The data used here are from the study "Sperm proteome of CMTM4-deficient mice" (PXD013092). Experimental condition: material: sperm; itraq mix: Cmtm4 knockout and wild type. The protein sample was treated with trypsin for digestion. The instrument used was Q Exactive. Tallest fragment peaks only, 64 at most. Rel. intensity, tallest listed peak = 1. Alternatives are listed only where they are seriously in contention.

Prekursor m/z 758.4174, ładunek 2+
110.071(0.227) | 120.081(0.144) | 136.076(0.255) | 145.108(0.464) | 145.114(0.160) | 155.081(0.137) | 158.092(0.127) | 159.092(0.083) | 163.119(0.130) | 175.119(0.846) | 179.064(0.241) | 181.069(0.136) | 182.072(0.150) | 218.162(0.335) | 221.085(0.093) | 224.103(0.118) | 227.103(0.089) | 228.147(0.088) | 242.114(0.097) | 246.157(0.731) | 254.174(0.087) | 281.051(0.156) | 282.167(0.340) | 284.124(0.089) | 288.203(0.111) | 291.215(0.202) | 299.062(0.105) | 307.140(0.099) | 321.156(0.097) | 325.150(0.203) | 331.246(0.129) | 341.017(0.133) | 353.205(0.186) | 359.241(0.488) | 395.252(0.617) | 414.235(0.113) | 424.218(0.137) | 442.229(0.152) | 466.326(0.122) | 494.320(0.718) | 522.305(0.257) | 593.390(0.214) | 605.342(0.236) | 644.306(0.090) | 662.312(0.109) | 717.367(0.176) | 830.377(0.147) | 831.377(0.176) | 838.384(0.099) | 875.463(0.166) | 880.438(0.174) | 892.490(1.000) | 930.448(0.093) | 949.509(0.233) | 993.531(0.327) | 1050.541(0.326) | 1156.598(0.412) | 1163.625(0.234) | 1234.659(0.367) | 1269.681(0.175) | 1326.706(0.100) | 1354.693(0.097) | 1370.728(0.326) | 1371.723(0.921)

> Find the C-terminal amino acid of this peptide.
Arginine, written R.

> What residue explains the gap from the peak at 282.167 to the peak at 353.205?
The difference is 71.038, which corresponds to alanine (A), residue mass 71.037.

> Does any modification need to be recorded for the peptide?
Yes, this peptide has an iTRAQ 4-plex tag on the N-terminus.

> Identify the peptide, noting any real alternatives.
#1 [iTRAQ4plex]-HALGLYGGPMSLR - probable

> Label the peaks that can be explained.
175.119: y1
145.108: cleaved tag
1234.659: y12
282.167: b1
1050.541: y10
136.076: imm. Y
1163.625: y11
110.071: imm. H
353.205: b2
717.367: y7
880.438: y8
158.092: y1-NH3
288.203: y2
254.174: a1

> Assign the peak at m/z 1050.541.
What appears at m/z 1050.541 is y10, namely the last 10 residues (GLYGGPMSLR), charge 1+.

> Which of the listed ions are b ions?
b1 and b2.